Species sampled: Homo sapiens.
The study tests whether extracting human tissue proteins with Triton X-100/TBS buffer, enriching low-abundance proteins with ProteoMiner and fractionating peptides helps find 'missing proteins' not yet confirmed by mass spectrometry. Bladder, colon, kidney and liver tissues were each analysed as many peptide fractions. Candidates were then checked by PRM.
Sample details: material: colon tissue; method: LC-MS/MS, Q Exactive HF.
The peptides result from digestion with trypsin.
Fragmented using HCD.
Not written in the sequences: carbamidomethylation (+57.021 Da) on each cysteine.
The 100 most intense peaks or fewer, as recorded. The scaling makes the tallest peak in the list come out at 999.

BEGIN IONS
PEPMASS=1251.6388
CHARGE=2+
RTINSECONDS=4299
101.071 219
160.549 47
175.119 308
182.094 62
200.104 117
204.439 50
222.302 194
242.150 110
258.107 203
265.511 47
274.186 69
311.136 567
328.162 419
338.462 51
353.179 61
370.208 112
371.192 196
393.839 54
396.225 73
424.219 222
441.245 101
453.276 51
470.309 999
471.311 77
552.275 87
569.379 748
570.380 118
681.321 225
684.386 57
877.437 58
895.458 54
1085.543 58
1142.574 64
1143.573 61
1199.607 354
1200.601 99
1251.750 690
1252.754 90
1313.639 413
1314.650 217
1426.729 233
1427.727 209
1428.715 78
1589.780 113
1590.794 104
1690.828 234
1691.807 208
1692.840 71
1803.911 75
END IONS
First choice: QAQLQELTYLNGGSENADVPVVR with an M+1 precursor
P(correct): 0.90
Runners-up: none
Formula: C107H173N31O38
Intensity explained: 81%
Backbone bonds with an ion: 15 of 22
Source protein: KH domain-containing, RNA-binding, signal transduction-associated protein 3 (KHDRBS3, O75525)
Protein positions: 165-187
Precursor neutral mass: 2501.263 Da (M+1 peak)
Order not fixed by the main ion series: Q1-A2, Q5-E6, S14-D18, P20-V21
Matched peaks: 101.071 is a(1), 175.119 is y(1), 182.094 is b(2)-H2O, 200.104 is b(2), 242.150 is internal QL, 258.107 is internal QE, 274.186 is y(2), 311.136 is b(3)-NH3, 328.162 is b(3), 353.179 is internal LQE-H2O, 370.208 is internal QLQ, 371.192 is internal LQE, 424.219 is b(4)-NH3, 441.245 is b(4), 453.276 is y(4)-NH3, 470.309 is y(4), 471.311 is y(4) 13C, 552.275 is b(5)-NH3, 569.379 is y(5), 570.380 is y(5) 13C, 681.321 is b(6)-NH3, 895.458 is b(8)-NH3, 1085.543 is y(10), 1142.574 is y(11), 1143.573 is y(11) 13C, 1199.607 is y(12), 1200.601 is y(12) 13C, 1313.639 is y(13), 1314.650 is y(13) 13C, 1426.729 is y(14), 1427.727 is y(14) 13C, 1589.780 is y(15), 1590.794 is y(15) 13C, 1690.828 is y(16), 1803.911 is y(17)